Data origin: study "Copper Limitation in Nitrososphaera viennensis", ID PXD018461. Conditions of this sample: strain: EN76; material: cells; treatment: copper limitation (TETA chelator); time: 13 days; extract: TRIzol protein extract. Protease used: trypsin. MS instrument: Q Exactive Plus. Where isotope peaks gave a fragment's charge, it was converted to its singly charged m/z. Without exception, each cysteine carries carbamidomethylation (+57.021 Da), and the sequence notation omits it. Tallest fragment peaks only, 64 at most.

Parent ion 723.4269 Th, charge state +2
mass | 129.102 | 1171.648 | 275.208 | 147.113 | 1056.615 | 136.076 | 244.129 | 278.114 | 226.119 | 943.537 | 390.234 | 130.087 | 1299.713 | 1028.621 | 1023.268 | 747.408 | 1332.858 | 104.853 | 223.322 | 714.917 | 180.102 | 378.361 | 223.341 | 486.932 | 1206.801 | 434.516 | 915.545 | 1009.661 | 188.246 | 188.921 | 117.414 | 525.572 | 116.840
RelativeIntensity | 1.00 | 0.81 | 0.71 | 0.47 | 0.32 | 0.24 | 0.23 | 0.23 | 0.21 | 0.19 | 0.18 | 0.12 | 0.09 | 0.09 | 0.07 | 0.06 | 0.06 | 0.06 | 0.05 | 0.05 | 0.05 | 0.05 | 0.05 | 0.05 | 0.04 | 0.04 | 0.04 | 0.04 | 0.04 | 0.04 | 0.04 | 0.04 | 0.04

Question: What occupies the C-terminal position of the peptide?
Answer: Lysine (K)

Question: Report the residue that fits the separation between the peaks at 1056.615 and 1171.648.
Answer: The residue mass of aspartate (D) is 115.027, which matches the gap of 115.033.

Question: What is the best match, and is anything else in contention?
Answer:
  YNISRLPVIDKK (99%)

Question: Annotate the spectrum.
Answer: {"129.10": "y1-H2O", "130.09": "y1-NH3", "136.08": "Imm-Y", "147.11": "y1", "244.13": "DK internal", "275.21": "y2", "278.11": "b2", "390.23": "y3", "714.92": "prec-NH3^2", "747.41": "b6", "915.55": "a8", "943.54": "b8", "1028.62": "a9", "1056.62": "b9", "1171.65": "b10"}